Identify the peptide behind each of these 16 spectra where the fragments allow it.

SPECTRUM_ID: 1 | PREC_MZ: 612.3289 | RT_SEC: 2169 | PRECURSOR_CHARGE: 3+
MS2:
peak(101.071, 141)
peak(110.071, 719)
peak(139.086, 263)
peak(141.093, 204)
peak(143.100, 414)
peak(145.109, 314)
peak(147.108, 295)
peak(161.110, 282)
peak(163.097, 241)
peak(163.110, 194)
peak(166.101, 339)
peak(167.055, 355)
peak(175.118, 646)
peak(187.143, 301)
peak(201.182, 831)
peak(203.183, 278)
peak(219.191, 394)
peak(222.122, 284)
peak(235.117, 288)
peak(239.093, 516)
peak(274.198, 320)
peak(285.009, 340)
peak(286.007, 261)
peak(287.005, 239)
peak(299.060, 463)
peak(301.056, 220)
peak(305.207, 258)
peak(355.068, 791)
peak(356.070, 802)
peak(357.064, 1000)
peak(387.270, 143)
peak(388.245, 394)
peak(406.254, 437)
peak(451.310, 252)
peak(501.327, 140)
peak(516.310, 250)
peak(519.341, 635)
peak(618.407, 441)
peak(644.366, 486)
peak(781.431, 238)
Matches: {"[+304.2054]-TLVATS[+79.9663]PHQEIVR": "fair, 80%", "[+304.2054]-TLVAT[+79.9663]SPHQEIVR": "speculative, 15%"}
The site of the modification is ambiguous.
Source protein: Kinesin-like protein Klp61F (Klp61F, P46863) | Protein positions: 944-956 | Species: Drosophila melanogaster
Fragment matches, assuming the first: 175.118 (y1), 387.270 (y3), 516.310 (y4), 644.366 (y5), 781.431 (y6), 406.254 (b1), 519.341 (b2), 618.407 (b3), 501.327 (b2-18), 101.071 (imm(Q)), 110.071 (imm(H))

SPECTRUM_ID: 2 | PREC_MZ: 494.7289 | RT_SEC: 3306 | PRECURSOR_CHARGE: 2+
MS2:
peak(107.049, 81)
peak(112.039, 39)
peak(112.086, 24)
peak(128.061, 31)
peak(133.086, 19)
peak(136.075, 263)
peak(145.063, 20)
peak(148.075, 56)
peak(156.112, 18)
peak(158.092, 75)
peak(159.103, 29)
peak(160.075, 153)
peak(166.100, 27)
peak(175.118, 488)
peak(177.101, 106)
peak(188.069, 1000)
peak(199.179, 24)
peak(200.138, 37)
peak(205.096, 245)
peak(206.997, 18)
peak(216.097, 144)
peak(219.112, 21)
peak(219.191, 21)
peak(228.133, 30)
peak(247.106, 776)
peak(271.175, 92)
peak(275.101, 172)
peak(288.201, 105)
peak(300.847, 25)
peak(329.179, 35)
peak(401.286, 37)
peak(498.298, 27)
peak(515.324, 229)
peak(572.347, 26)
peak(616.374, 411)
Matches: {"[+42.0106]-S[+79.9663]YTNLLR": "firm, 98%"}
Modifications: acetylation on the N-terminus and phosphorylation on S1 | Calculated mass: 987.4427 Da | Backbone bonds with an ion: 5 of 6 | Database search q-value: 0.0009
Fragment matches: 175.118 (y1), 288.201 (y2), 401.286 (y3), 515.324 (y4), 616.374 (y5), 158.092 (y1-17), 271.175 (y2-17), 498.298 (y4-17), 275.101 (b2-98), 329.179 (internal TNL), 112.086 (imm(R-17)), 136.075 (imm(Y))

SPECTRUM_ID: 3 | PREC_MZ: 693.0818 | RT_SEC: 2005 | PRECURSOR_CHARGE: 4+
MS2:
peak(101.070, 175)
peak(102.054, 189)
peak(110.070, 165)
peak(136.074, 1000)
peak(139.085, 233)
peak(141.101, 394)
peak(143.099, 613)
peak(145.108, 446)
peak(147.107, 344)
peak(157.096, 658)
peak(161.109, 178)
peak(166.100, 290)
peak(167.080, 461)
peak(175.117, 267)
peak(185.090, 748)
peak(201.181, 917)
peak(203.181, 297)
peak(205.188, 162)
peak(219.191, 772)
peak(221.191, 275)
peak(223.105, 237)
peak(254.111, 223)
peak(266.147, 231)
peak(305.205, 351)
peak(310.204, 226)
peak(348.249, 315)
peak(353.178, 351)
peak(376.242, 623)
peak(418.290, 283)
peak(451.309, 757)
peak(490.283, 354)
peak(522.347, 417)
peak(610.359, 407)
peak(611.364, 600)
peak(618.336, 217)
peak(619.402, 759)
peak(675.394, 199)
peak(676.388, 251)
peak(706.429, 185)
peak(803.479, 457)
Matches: {"[+304.2054]-ANQDS[+79.9663]DTESPSVSYTPSPAK[+304.2054]": "speculative, 35%", "[+304.2054]-ANQDSDTES[+79.9663]PSVSYTPSPAK[+304.2054]": "speculative, 20%", "[+304.2054]-ANQDSDTESPSVSY[+79.9663]TPSPAK[+304.2054]": "speculative, 10%", "[+304.2054]-ANQDSDT[+79.9663]ESPSVSYTPSPAK[+304.2054]": "speculative, 10%", "other": "speculative, 25%"}
The site of the modification is ambiguous.
Fragment matches, assuming the first: 451.309 (y1), 522.347 (y2), 619.402 (y3), 310.204 (y3^2+), 706.429 (y4), 803.479 (y5), 376.242 (b1), 490.283 (b2), 618.336 (b3), 348.249 (a1), 353.178 (internal PSPA), 101.070 (imm(Q)), 102.054 (imm(E)), 136.074 (imm(Y))

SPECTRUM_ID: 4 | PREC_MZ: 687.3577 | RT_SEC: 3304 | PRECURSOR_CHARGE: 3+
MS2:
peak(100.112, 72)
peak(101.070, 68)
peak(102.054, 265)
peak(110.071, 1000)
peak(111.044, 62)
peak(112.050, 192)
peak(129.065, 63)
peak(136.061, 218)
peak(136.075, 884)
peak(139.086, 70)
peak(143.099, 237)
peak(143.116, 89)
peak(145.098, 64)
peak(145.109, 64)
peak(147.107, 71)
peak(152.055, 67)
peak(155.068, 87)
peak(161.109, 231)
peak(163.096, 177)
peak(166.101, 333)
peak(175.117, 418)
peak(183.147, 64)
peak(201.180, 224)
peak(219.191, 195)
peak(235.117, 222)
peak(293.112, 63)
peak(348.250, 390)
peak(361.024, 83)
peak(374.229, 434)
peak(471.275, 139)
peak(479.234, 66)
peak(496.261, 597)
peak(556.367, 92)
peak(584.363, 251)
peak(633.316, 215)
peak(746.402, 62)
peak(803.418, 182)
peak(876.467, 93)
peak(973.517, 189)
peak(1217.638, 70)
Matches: {"[+304.2054]-S[+79.9663]PIYELGLGLHPHSR": "firm, 99%"}
Modifications: an iTRAQ 8-plex tag on the N-terminus and phosphorylation on S1 | Calculated mass: 2059.0559 Da | Backbone bonds with an ion: 6 of 14 | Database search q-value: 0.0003 | Source protein: Heat shock protein 26 (Hsp26, P02517) | Protein positions: 18-32 | Species: Drosophila melanogaster
Fragment matches: 175.117 (y1), 496.261 (y4), 633.316 (y5), 746.402 (y6), 803.418 (y7), 973.517 (y9), 479.234 (y4-17), 471.275 (b2-98), 584.363 (b3-98), 876.467 (b5-98), 235.117 (internal HP), 293.112 (internal YE), 102.054 (imm(E)), 110.071 (imm(H)), 136.075 (imm(Y))

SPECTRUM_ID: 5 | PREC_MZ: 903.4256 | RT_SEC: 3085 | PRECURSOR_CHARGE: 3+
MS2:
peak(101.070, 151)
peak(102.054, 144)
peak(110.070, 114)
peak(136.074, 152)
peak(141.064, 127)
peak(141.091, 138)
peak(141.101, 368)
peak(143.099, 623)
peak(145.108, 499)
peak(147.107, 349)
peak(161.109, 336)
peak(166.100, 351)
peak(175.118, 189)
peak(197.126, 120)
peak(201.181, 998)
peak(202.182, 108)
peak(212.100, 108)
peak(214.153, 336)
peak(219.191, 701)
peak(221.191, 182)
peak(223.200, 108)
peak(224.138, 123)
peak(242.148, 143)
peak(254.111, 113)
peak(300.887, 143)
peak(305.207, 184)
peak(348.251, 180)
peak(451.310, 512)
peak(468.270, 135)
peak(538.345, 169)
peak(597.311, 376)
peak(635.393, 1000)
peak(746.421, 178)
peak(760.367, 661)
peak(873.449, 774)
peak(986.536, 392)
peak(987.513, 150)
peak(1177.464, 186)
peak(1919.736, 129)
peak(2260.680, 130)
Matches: {"[+304.2054]-YEYIITS[+79.9663]EANM[+15.9949]DDQPSK[+304.2054]": "fair, 75%", "[+304.2054]-YEYIIT[+79.9663]SEANM[+15.9949]DDQPSK[+304.2054]": "speculative, 25%"}
The site of the modification is ambiguous.
Source protein: Trehalase (CG6262, Q6NN99) | Protein positions: 392-408 | Species: Drosophila melanogaster
Fragment matches, assuming the first: 451.310 (y1), 538.345 (y2), 635.393 (y3), 468.270 (b1), 597.311 (b2), 760.367 (b3), 873.449 (b4), 986.536 (b5), 746.421 (y4-17), 101.070 (imm(Q)), 102.054 (imm(E)), 136.074 (imm(Y)), 305.207 (whole tag)

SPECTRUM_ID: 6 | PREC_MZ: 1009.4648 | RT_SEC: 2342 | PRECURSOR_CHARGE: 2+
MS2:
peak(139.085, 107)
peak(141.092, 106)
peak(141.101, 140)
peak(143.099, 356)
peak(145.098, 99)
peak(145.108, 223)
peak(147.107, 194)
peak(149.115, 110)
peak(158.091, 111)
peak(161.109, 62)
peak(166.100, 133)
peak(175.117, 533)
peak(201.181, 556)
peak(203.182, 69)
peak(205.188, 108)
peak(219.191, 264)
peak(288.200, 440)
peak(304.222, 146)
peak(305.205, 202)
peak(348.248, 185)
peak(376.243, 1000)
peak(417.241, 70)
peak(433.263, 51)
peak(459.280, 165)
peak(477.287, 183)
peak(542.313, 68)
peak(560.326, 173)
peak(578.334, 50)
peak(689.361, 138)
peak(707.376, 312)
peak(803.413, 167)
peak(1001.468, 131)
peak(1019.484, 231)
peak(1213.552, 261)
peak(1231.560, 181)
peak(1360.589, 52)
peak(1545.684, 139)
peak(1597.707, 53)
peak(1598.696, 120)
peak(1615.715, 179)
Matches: {"[+304.2054]-ATTEPDS[+79.9663]EGSIEELR": "fair, 70%", "[+304.2054]-ATT[+79.9663]EPDSEGSIEELR": "speculative, 30%"}
The site of the modification is ambiguous.
Fragment matches, assuming the first: 175.117 (y1), 288.200 (y2), 417.241 (y3), 803.413 (y7), 376.243 (b1), 477.287 (b2), 578.334 (b3), 707.376 (b4), 158.091 (y1-17), 1001.468 (y9-98), 1213.552 (y11-98), 459.280 (b2-18), 560.326 (b3-18), 689.361 (b4-18), 348.248 (a1)

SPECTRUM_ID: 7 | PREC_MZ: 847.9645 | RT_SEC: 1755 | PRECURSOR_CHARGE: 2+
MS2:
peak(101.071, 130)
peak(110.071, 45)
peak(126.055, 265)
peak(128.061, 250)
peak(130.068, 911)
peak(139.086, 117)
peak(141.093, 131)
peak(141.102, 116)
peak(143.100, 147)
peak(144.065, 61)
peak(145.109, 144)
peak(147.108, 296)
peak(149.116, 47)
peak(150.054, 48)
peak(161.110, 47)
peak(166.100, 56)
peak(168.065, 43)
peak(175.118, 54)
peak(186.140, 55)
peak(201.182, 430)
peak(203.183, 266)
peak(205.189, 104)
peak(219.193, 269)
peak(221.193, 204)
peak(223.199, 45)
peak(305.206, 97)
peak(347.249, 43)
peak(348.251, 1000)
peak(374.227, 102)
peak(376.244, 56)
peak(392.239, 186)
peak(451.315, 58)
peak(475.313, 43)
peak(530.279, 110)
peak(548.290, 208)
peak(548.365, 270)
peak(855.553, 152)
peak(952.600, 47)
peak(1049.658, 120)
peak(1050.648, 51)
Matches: {"[+304.2054]-SSS[+79.9663]PPPPLPK[+304.2054]": "fair, 75%", "[+304.2054]-SS[+79.9663]SPPPPLPK[+304.2054]": "speculative, 10%"}
The site of the modification is ambiguous.
Source protein: A-kinase anchor protein 200 (Akap200, Q9VLL3) | Protein positions: 466-475 | Species: Drosophila melanogaster
Fragment matches, assuming the first: 451.315 (y1), 548.365 (y2), 855.553 (y5), 952.600 (y6), 1049.658 (y7), 392.239 (b1), 548.290 (b3-98)

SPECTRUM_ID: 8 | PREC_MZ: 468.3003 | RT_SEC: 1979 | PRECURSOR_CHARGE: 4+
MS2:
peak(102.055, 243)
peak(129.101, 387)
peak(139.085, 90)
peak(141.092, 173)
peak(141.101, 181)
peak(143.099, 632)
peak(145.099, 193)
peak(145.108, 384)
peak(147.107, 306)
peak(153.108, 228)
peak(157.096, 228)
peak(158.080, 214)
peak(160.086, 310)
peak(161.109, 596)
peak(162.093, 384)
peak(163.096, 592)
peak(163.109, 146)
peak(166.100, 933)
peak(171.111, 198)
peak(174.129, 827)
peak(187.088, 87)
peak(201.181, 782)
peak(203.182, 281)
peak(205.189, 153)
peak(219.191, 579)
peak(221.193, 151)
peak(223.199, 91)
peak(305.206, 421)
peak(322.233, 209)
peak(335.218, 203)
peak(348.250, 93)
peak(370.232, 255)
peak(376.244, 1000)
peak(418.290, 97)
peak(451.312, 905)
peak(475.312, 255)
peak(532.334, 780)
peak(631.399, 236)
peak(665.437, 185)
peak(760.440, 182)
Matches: {"[+304.2054]-AVGVELNK[+304.2054]K[+304.2054]": "firm, 99%"}
Modifications: an iTRAQ 8-plex tag on the N-terminus, an iTRAQ 8-plex tag on K8 and an iTRAQ 8-plex tag on K9 | Calculated mass: 1869.1816 Da | Backbone bonds with an ion: 6 of 8 | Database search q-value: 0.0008 | Source protein: Glutathione S-transferase D1 (GstD1, P20432) | Protein positions: 22-30 | Species: Drosophila melanogaster
Fragment matches: 451.312 (y1), 376.244 (b1), 475.312 (b2), 532.334 (b3), 631.399 (b4), 760.440 (b5), 348.250 (a1), 102.055 (imm(E)), 305.206 (whole tag)

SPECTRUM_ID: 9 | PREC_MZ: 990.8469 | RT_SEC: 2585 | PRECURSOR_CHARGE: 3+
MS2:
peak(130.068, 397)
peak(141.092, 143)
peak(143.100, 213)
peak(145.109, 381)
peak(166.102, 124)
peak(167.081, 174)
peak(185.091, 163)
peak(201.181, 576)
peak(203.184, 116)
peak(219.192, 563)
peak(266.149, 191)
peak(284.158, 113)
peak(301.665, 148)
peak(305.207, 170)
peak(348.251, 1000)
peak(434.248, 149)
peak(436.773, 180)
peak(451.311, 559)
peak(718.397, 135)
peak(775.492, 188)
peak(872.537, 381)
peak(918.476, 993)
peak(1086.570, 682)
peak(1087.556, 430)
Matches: {"[+304.2054]-ELGNAEPAPSVSSTTVSS[+79.9663]PPAGVK[+304.2054]": "tentative, 50%", "[+304.2054]-ELGNAEPAPSVSSTTVS[+79.9663]SPPAGVK[+304.2054]": "speculative, 15%", "[+304.2054]-ELGNAEPAPS[+79.9663]VSSTTVSSPPAGVK[+304.2054]": "speculative, 5%", "other": "speculative, 30%"}
The site of the modification is ambiguous.
Fragment matches, assuming the first: 451.311 (y1), 775.492 (y5), 872.537 (y6), 436.773 (y6^2+), 434.248 (b1), 718.397 (b4), 918.476 (b6), 1086.570 (b8), 266.149 (internal PAP), 284.158 (internal PSV), 305.207 (whole tag)

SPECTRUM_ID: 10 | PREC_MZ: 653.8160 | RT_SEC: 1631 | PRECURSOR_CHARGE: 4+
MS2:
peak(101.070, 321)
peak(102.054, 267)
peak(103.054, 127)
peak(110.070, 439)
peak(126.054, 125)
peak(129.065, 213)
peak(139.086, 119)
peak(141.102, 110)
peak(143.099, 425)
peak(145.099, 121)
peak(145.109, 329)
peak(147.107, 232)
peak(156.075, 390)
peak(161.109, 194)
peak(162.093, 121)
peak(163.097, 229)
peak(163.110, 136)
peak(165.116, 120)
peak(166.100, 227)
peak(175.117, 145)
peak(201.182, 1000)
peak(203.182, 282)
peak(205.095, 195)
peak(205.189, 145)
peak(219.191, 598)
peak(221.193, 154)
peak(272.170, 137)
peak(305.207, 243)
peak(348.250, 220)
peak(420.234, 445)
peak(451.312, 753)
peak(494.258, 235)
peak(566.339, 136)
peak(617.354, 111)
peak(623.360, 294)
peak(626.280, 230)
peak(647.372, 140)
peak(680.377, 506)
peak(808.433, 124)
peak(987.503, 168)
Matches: {"[+304.2054]-DARPSSS[+79.9663]PSASTEFGAGGDK[+304.2054]": "tentative, 55%", "[+304.2054]-DARPSS[+79.9663]SPSASTEFGAGGDK[+304.2054]": "speculative, 15%", "[+304.2054]-DARPS[+79.9663]SSPSASTEFGAGGDK[+304.2054]": "speculative, 15%", "other": "speculative, 15%"}
The site of the modification is ambiguous.
Source protein: Maternal protein exuperantia (exu, P28750) | Protein positions: 432-451 | Species: Drosophila melanogaster
Fragment matches, assuming the first: 451.312 (y1), 566.339 (y2), 623.360 (y3), 680.377 (y4), 808.433 (y6), 420.234 (b1), 647.372 (b3), 987.503 (b7-98), 494.258 (b7-98^2+), 626.280 (b9-18^2+), 102.054 (imm(E)), 305.207 (whole tag)

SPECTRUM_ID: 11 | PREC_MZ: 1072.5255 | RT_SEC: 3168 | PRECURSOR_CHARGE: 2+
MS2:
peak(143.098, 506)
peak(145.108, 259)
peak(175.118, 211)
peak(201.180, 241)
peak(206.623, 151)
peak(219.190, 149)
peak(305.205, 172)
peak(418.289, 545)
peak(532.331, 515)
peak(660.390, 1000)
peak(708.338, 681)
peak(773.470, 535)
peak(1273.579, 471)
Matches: {"[+304.2054]-LNQLPSPTNS[+79.9663]PYLC[+57.0215]R": "fair, 65%", "[+304.2054]-LNQLPS[+79.9663]PTNSPYLC[+57.0215]R": "speculative, 20%", "other": "speculative, 15%"}
The site of the modification is ambiguous.
Source protein: Zinc transporter 63C, isoform F (ZnT63C, M9PEG6) | Protein positions: 384-398 | Species: Drosophila melanogaster
Fragment matches, assuming the first: 175.118 (y1), 708.338 (y5), 418.289 (b1), 532.331 (b2), 660.390 (b3), 773.470 (b4), 1273.579 (y11-98), 305.205 (whole tag)

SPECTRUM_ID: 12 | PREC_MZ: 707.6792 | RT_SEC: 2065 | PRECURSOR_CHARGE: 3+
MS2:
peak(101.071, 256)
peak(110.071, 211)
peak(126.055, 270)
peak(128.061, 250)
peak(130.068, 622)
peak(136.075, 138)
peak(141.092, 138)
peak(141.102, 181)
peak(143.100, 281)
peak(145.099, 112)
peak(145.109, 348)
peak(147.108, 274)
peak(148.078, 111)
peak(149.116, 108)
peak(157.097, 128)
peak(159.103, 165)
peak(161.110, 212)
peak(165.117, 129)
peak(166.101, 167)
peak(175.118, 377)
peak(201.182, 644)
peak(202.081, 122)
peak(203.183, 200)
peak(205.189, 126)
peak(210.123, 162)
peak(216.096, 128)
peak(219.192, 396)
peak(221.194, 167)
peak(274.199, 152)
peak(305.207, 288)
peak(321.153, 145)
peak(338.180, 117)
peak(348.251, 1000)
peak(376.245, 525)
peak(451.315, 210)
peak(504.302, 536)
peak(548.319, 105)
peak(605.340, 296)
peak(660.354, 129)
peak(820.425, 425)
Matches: {"[+304.2054]-AQSS[+79.9663]VGSSNVNTGPLYR": "tentative, 50%", "[+304.2054]-AQS[+79.9663]SVGSSNVNTGPLYR": "speculative, 30%", "[+304.2054]-AQSSVGS[+79.9663]SNVNTGPLYR": "speculative, 10%", "[+304.2054]-AQSSVGSS[+79.9663]NVNTGPLYR": "speculative, 5%"}
The site of the modification is ambiguous.
Source protein: Eukaryotic translation initiation factor 4G1, isoform B (eIF4G1, A8DZ29) | Protein positions: 1512-1528 | Species: Drosophila melanogaster
Fragment matches, assuming the first: 175.118 (y1), 338.180 (y2), 548.319 (y4), 605.340 (y5), 820.425 (y7), 376.245 (b1), 504.302 (b2), 321.153 (y2-17), 660.354 (b4-98), 348.251 (a1), 101.071 (imm(Q)), 136.075 (imm(Y))

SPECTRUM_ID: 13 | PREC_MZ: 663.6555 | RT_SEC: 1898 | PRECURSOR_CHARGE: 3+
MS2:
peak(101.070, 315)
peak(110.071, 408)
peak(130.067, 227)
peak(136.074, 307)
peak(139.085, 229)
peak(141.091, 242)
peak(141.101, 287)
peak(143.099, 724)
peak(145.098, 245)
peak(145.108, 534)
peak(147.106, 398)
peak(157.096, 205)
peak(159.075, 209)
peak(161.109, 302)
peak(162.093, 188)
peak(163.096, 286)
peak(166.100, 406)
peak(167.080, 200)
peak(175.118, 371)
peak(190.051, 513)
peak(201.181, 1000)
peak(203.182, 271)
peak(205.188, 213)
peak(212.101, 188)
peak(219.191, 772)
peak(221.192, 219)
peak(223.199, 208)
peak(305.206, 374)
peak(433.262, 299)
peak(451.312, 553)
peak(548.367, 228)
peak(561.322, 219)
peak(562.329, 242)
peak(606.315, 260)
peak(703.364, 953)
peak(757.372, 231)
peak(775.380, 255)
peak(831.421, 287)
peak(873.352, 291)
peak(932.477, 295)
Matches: {"[+304.2054]-SS[+79.9663]AENLATGAPSAATTR": "fair, 65%", "[+304.2054]-S[+79.9663]SAENLATGAPSAATTR": "speculative, 25%"}
The site of the modification is ambiguous.
Fragment matches, assuming the first: 175.118 (y1), 606.315 (y6), 703.364 (y7), 831.421 (y9), 932.477 (y10), 873.352 (b5), 757.372 (y8-17), 775.380 (b5-98)

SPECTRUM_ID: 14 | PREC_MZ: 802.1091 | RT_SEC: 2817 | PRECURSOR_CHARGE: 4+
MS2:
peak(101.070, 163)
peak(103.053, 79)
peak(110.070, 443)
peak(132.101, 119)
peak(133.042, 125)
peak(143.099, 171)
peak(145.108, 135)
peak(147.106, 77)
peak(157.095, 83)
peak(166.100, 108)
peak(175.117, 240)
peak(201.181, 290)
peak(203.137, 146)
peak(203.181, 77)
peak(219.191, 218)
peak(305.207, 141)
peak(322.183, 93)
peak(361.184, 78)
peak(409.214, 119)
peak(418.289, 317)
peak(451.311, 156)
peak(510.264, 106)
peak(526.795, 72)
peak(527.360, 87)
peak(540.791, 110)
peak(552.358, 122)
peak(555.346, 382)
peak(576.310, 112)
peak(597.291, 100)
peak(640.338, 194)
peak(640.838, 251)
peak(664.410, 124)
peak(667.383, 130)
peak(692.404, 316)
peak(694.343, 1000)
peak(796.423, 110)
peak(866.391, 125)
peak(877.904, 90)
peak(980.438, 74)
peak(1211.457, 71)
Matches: {"[+304.2054]-IHHPSGFAQFTDC[+57.0215]QNS[+79.9663]QGDPSTSFR": "fair, 70%", "[+304.2054]-IHHPSGFAQFT[+79.9663]DC[+57.0215]QNSQGDPSTSFR": "speculative, 30%"}
The site of the modification is ambiguous.
Source protein: PFTAIRE-interacting factor 1B (Pif1B, Q8WTI7) | Protein positions: 341-365 | Species: Drosophila melanogaster
Fragment matches, assuming the first: 175.117 (y1), 322.183 (y2), 409.214 (y3), 510.264 (y4), 597.291 (y5), 694.343 (y6), 866.391 (y8), 418.289 (b1), 555.346 (b2), 692.404 (b3), 540.791 (b7^2+), 576.310 (b8^2+), 640.338 (b9^2+), 527.360 (a2), 664.410 (a3), 101.070 (imm(Q)), 110.070 (imm(H)), 133.042 (imm(C(cam))), 305.207 (whole tag), 640.838 (b9^2+ isotope)

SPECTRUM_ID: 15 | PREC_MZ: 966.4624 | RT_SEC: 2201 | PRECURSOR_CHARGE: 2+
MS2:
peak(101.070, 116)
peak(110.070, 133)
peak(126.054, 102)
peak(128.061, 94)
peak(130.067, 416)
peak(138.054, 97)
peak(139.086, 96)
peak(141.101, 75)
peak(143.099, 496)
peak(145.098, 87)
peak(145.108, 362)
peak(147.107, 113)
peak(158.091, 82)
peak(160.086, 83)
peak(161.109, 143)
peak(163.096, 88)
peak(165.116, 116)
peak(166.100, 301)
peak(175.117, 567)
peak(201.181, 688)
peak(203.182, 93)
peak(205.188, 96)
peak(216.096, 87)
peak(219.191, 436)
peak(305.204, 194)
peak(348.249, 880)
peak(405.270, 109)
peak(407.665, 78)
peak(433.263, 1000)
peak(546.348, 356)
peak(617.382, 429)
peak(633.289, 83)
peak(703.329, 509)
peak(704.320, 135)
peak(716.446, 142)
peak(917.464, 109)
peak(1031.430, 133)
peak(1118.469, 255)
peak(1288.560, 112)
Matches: {"[+304.2054]-QLAVSGAMS[+79.9663]PTSNER": "good, 85%", "other": "speculative, 15%"}
Modifications: an iTRAQ 8-plex tag on the N-terminus and phosphorylation on S9 | Calculated mass: 1930.9126 Da | Backbone bonds with an ion: 6 of 14
Fragment matches: 175.117 (y1), 703.329 (y6), 433.263 (b1), 546.348 (b2), 617.382 (b3), 716.446 (b4), 158.091 (y1-17), 1031.430 (y10-98), 1118.469 (y11-98), 1288.560 (y13-98), 405.270 (a1), 917.464 (p-98^2+), 216.096 (internal SGA), 101.070 (imm(Q))

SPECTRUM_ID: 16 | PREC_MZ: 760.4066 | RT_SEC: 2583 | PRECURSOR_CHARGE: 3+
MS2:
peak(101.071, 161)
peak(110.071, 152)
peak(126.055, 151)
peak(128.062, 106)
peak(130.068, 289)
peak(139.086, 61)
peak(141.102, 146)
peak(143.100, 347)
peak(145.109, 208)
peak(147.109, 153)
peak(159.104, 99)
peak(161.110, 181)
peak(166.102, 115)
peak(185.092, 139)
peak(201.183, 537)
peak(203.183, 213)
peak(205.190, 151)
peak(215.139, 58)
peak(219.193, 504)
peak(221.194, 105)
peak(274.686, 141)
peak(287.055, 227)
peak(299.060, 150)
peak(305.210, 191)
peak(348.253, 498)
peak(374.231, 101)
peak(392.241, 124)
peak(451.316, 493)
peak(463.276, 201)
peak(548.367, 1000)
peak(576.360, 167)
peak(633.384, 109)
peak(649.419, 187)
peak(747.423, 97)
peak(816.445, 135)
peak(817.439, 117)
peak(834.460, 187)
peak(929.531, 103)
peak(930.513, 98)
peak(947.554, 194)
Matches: {"[+304.2054]-SAIGNSISS[+79.9663]NTTLTPK[+304.2054]": "speculative, 30%", "[+304.2054]-SAIGNSISSNTT[+79.9663]LTPK[+304.2054]": "speculative, 25%", "[+304.2054]-SAIGNSISSNT[+79.9663]TLTPK[+304.2054]": "speculative, 20%", "[+304.2054]-SAIGNSIS[+79.9663]SNTTLTPK[+304.2054]": "speculative, 15%"}
The site of the modification is ambiguous.
Source protein: GH17939p (Dmel\CG4983, Q9VKF8) | Protein positions: 177-192 | Species: Drosophila melanogaster
Fragment matches, assuming the first: 451.316 (y1), 548.367 (y2), 274.686 (y2^2+), 649.419 (y3), 392.241 (b1), 463.276 (b2), 576.360 (b3), 633.384 (b4), 747.423 (b5), 834.460 (b6), 947.554 (b7), 816.445 (b6-18), 817.439 (b6-17), 929.531 (b7-18), 930.513 (b7-17), 305.210 (whole tag)

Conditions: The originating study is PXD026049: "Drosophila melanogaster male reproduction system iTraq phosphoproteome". Organism: Drosophila melanogaster. Conditions of this sample: material: male reproductive system (testis, accessory gland, ejaculatory duct, ejaculatory bulb); extract: TiO2 phosphopeptide enrichment; mixed conditions: Wolbachia wMel-infected and uninfected males, 3 replicates each. Protease for the digest: trypsin. The instrument was Q Exactive HF, and the fragmentation method was HCD.